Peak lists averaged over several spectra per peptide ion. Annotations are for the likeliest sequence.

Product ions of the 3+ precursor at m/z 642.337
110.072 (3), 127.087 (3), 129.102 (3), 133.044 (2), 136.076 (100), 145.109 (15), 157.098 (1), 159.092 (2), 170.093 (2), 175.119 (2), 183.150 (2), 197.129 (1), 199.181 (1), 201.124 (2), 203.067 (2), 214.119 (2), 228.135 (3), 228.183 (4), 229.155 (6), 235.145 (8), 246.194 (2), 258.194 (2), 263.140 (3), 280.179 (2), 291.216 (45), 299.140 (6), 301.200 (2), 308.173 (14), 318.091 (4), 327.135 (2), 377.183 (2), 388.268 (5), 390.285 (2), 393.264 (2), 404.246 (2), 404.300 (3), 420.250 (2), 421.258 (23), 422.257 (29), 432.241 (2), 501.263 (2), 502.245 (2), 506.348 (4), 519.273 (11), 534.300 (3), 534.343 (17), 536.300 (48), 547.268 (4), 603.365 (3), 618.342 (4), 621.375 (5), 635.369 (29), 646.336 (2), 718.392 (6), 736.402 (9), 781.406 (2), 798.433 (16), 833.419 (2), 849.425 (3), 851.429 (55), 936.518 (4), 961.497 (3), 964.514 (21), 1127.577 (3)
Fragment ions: 291.216: y1 +K[iTRAQ4plex], 422.257: y2 +M, 536.300: y3 +N, 635.369: y4 +V, 798.433: y5 +Y, 961.497: y6 +Y, 308.173: b1 +[iTRAQ4plex]-Y, 421.258: b2 +I, 534.343: b3 +I, 621.375: b4 +S, 736.402: b5 +D, 851.429: b6 +D, 964.514: b7 +L, 1127.577: b8 +Y, 404.246: y2-H2O, 519.273: y3-NH3, 618.342: y4-NH3, 781.406: y5-NH3, 603.365: b4-H2O, 718.392: b5-H2O, 833.419: b6-H2O, 280.179: a1, 393.264: a2, 506.348: a3, 936.518: a7, 201.124: IS internal, 203.067: SD internal, 214.119: VN internal, 235.145: YV-CO internal, 263.140: YV internal, 299.140: YY-CO internal, 318.091: SDD internal, 327.135: YY internal, 377.183: YVN internal, 136.076: imm(Y), 145.109: cleaved tag
Candidate sequences:
- [iTRAQ4plex]-YIISDDLYYVNMK[iTRAQ4plex] (firm)
PTMs: an iTRAQ 4-plex tag on the N-terminus and an iTRAQ 4-plex tag on K13
Calculated monoisotopic mass: 1923.9896 Da
Share of listed intensity explained: 87%
Backbone bonds with an ion: 12 of 12
Species: Plasmodium falciparum
Order not fixed by the main ion series: none

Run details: Species: Plasmodium falciparum. Fragmentation type: HCD.